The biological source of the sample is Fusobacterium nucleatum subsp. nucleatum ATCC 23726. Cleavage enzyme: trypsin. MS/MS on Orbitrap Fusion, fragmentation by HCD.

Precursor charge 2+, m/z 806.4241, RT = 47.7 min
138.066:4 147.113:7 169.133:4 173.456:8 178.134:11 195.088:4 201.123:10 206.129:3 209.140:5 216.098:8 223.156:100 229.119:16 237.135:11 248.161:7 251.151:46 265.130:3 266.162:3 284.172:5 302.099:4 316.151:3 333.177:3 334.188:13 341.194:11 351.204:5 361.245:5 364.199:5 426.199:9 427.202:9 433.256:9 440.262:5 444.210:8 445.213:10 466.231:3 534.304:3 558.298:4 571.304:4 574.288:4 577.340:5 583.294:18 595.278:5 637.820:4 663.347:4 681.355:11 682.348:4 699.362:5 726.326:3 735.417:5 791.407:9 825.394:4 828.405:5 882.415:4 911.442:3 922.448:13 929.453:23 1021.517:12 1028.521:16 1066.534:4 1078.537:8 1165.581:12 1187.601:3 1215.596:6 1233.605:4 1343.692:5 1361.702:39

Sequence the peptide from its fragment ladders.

A precursor at m/z 806.4241 with charge 2+ means a neutral mass of 1610.834 Da.

y series (read from the C-terminus; start 19.018, water plus a proton):
y1 147.113: +128.095 = K
y2 284.172: +137.059 = H
y3 341.194: +57.022 = G
y4 440.262: +99.068 = V
y5 571.304: +131.042 = M
y6 699.362: +128.058 = Q
y7 828.405: +129.043 = E
y8 929.453: +101.048 = T
y9 1028.521: +99.068 = V
y10 1165.581: +137.060 = H
y12 1361.702: +196.121 = a gap consistent with P + V
From the last y ion to the whole peptide (MH+): 250.14 = a gap consistent with H + L/I

The steps fix {250.14}{196.121}HVTEQMVGHK, where a mass stands for residues that they leave open.

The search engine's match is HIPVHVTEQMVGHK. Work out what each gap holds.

HI weighs 250.143, for the gap of 250.14.
PV weighs 196.121, for the gap of 196.121.
Calculated mass 1610.835 Da; observed 1610.834 Da.

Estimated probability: 99%
Assignments:
| m/z | ion |
|---|---|
| 147.113 | y1 |
| 284.172 | y2 |
| 341.194 | y3 |
| 440.262 | y4 |
| 571.304 | y5 |
| 699.362 | y6 |
| 828.405 | y7 |
| 929.453 | y8 |
| 1028.521 | y9 |
| 1165.581 | y10 |
| 583.294 | y10^2 |
| 1361.702 | y12 |
| 681.355 | y12^2 |
| 251.151 | b2 |
| 266.162 | y2-H2O |
| 911.442 | y8-H2O |
| 574.288 | y10-H2O^2 |
| 1343.692 | y12-H2O |
| 223.156 | a2 |
| 195.088 | int GH |
| 201.123 | int VT |
| 209.140 | int VH-CO |
| 237.135 | int VH |
| 334.188 | int PVH |
| 433.256 | int PVHV |
| 534.304 | int PVHVT |
| 663.347 | int PVHVTE |